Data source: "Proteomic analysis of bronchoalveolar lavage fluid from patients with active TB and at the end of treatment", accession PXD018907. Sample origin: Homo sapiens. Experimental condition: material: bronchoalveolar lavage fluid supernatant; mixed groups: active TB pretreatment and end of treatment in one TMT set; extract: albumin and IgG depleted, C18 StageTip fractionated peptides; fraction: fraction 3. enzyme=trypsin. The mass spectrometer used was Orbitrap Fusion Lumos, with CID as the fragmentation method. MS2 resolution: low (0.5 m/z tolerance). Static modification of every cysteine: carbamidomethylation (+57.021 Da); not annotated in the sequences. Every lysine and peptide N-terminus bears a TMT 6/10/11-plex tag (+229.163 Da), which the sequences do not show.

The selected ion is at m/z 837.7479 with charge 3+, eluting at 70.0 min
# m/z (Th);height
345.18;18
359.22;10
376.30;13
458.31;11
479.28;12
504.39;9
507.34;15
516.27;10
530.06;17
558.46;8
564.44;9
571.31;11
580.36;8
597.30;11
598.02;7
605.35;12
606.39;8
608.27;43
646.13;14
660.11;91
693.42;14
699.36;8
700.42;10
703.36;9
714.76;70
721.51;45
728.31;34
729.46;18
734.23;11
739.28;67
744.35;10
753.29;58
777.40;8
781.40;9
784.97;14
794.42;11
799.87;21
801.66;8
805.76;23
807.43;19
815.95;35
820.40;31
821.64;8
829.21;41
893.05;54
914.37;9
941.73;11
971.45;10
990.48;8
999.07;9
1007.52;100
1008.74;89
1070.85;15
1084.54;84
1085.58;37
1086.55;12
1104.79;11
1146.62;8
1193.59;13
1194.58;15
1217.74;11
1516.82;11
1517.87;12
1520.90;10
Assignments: y6 = 1007.52 | b11++ = 660.11 | b9 = 1084.54 | y9++ = 714.76 | b12++ = 753.29 | b9 isotope = 1085.58 | b5 = 728.31 | y11++ = 799.87 | b5 isotope = 729.46 | b1 = 345.18 | y1 = 376.30 | y7 = 1193.59 | y7++ = 597.30 | y1-NH3 = 359.22 | b3 = 516.27 | b12-NH3++ or b12-H2O++ = 744.35 | b8 = 971.45 | y4 = 781.40 | b7 = 914.37 | y2 or y6++ = 504.39 | b13++ = 801.66 | y6-NH3 = 990.48
Likeliest peptide: N[+0.9840]GNPN[+0.9840]GEGLPHWPEYNQK
Probability: 0.90
Lower-ranked matches: NGN[+0.9840]PN[+0.9840]GEGLPHWPEYNQK, 0.05
The fragments leave the site open.
Molecular formula: C106[13C]8H165N27[15N]2O35
Calculated mass: 2510.2232 Da
Error: -0.5 ppm
Matched intensity: 45%
Protein: Liver carboxylesterase 1 (CES1, P23141)
Taxon: Homo sapiens
Precursor neutral mass: 2510.222 Da
Stretches of unproven order: G2-N3, P4-N5, G6-E7, P10-H11, Y15-Q17